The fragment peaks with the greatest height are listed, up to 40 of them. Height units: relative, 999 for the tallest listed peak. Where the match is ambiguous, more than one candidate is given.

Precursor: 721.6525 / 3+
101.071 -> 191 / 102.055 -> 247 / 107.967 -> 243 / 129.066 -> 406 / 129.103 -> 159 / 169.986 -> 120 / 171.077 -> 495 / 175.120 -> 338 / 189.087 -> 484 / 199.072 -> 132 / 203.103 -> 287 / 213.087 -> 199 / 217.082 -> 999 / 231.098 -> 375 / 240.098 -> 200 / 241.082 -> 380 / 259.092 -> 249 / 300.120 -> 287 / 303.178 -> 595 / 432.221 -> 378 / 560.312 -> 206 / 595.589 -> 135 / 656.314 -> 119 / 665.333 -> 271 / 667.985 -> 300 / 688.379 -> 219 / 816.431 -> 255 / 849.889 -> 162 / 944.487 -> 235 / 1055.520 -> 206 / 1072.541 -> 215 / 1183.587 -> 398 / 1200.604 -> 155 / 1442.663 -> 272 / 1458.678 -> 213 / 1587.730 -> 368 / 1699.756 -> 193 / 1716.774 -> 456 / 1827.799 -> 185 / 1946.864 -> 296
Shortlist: {"TDTEEEEEQQQQQKEQR": 0.99}
Mods: none | Formula: C84H135N27O40 | Theoretical neutral mass: 2161.9360 Da | Explained intensity: 80% | Bond coverage: 14 of 16 | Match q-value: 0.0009 | Precursor neutral mass: 2161.936 Da | Order taken from the database: T1-D2, T3-E4
Labelled peaks: imm Q = 101.071, imm E = 102.055, y1 = 175.120, a2 = 189.087, b2-H2O = 199.072, internal TE-CO = 203.103, internal TE-H2O = 213.087, b2 = 217.082, internal TE = 231.098, internal EE-H2O = 241.082, internal EE = 259.092, b3-H2O = 300.120, y2 = 303.178, y3 = 432.221, y4 = 560.312, y10-H2O^2 = 656.314, y10^2 = 665.333, y5 = 688.379, y6 = 816.431, y13-H2O^2 = 849.889, y7 = 944.487, y8-NH3 = 1055.520, y8 = 1072.541, y9-NH3 = 1183.587, y9 = 1200.604, y11 = 1458.678, y12 = 1587.730, y13-NH3 = 1699.756, y13 = 1716.774, y14-H2O = 1827.799, y15 = 1946.864

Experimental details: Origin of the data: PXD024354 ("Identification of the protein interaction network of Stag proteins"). Species: Homo sapiens. The proteins were cleaved with trypsin. MS/MS acquired on Q Exactive. Multiply charged fragments may be listed at their singly charged m/z, since the data were charge-deconvoluted.